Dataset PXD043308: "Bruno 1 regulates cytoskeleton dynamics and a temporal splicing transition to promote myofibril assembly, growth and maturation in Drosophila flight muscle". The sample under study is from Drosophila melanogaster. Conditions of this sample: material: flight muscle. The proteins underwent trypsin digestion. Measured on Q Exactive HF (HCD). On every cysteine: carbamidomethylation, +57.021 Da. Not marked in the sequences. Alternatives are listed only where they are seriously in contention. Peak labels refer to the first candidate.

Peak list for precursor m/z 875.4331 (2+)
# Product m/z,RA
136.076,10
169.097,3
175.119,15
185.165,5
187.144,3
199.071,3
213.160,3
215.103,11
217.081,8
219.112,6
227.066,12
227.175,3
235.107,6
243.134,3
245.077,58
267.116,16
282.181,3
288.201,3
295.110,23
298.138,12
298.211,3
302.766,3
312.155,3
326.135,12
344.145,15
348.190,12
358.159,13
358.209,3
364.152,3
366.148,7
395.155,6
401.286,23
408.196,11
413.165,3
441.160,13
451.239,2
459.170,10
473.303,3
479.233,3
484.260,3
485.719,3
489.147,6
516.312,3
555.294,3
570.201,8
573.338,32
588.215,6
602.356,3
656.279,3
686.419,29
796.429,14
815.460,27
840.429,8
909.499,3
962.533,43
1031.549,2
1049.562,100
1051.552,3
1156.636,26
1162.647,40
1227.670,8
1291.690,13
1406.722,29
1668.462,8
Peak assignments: 175.119 -> y(1), 215.103 -> int(DV), 217.081 -> a(2), 227.066 -> b(2)-H2O, 227.175 -> int(LI), 235.107 -> int(SF), 243.134 -> int(EL), 245.077 -> b(2), 288.201 -> y(2), 326.135 -> b(3)-H2O, 344.145 -> b(3), 348.190 -> int(LSF), 358.159 -> int(DEL), 364.152 -> int(SFE), 401.286 -> y(3), 441.160 -> b(4)-H2O, 459.170 -> b(4), 516.312 -> y(4), 570.201 -> b(5)-H2O, 573.338 -> y(5), 588.215 -> b(5), 686.419 -> y(6), 815.460 -> y(7), 962.533 -> y(8), 1031.549 -> y(9)-H2O, 1049.562 -> y(9), 1162.647 -> y(10), 1291.690 -> y(11), 1406.722 -> y(12)
Sequences that fit:
* EDVDELSFEIGDLIR (very high)
Matched intensity: 71%
Taxon: Drosophila melanogaster
Observed mass: 1748.852 Da